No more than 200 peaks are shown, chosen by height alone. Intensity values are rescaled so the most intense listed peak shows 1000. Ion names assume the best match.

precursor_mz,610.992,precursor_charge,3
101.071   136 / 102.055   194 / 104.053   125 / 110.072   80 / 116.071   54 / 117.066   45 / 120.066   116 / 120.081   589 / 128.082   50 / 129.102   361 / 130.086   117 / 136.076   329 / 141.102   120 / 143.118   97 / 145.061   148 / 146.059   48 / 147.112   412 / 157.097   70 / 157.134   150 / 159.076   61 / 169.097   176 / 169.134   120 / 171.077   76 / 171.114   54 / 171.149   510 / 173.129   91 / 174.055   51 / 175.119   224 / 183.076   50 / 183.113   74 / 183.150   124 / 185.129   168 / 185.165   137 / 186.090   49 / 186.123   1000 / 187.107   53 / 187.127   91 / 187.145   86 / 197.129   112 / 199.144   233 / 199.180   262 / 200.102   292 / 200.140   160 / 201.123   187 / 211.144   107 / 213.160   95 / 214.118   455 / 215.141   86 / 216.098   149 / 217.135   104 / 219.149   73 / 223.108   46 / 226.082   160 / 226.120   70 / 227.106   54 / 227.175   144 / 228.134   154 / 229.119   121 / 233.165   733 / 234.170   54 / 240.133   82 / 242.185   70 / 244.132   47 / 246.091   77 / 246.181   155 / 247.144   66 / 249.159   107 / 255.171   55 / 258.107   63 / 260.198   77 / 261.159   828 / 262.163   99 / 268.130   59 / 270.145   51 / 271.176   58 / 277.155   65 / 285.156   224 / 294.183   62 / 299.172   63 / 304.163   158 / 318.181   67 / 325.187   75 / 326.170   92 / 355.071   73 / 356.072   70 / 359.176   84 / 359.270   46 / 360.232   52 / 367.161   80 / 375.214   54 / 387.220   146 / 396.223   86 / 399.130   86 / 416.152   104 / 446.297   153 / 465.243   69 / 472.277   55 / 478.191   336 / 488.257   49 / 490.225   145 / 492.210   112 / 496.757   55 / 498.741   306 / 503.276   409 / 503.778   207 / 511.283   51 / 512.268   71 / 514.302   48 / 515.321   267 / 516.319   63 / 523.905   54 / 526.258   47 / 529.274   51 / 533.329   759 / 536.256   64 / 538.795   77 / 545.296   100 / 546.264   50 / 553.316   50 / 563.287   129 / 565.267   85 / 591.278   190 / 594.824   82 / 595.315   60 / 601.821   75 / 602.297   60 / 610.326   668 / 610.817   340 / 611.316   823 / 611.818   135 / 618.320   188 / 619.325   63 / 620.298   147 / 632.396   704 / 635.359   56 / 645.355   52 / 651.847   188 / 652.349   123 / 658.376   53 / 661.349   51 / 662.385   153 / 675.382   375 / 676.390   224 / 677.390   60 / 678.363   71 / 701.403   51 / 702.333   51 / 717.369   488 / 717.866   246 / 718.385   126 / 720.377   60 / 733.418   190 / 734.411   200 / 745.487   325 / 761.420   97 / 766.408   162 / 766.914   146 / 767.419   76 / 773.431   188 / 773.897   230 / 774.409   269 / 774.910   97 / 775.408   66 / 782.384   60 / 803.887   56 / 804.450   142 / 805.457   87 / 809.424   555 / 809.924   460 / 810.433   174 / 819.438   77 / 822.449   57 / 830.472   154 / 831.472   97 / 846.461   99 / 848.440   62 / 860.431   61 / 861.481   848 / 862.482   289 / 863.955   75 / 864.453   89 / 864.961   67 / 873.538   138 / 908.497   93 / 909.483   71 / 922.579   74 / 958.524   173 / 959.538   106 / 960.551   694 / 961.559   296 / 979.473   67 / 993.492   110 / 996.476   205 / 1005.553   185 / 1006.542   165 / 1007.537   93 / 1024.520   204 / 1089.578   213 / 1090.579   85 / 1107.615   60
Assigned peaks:
| m/z | ion |
|---|---|
| 101.071 | immonium Q |
| 102.055 | immonium E |
| 104.053 | immonium M |
| 175.119 | y(1) |
| 186.123 | a(2) |
| 187.127 | a(2) isotope |
| 214.118 | b(2) |
| 268.130 | b(3)-NH3 |
| 285.156 | b(3) |
| 304.163 | y(2) |
| 359.176 | internal-LMN |
| 490.225 | y(4) |
| 529.274 | b(5) |
| 545.296 | y(9)(2+) |
| 594.824 | y(10)(2+) |
| 618.320 | y(5) |
| 619.325 | y(5) isotope |
| 651.847 | y(11)(2+) |
| 652.349 | y(11)(2+) isotope |
| 717.369 | y(12)(2+) |
| 717.866 | y(12)(2+) isotope |
| 773.897 | y(13)(2+) |
| 809.424 | y(14)(2+) |
| 809.924 | y(14)(2+) isotope |
| 810.433 | y(14)(2+) 2nd isotope |
| 830.472 | y(7) |
| 831.472 | y(7) isotope |
| 958.524 | y(8) |
| 1089.578 | y(9) |
| 1090.579 | y(9) isotope |
Match: NVALMNVMQLVKGEER (0.99)
Modifications: none; Calculated mass: 1829.9492 Da; Intensity explained: 20%; Bond coverage: 12 of 15; Observed mass: 1829.954 Da

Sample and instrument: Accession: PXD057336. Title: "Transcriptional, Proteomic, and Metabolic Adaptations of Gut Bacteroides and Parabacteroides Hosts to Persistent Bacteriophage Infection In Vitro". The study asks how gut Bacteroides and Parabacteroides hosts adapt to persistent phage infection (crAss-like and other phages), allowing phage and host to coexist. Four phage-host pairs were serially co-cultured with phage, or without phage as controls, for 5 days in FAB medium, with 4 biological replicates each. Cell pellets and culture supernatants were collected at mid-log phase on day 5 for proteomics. The sample was digested using trypsin. Fragmentation was carried out by HCD, with Orbitrap Exploris 480 as the instrument.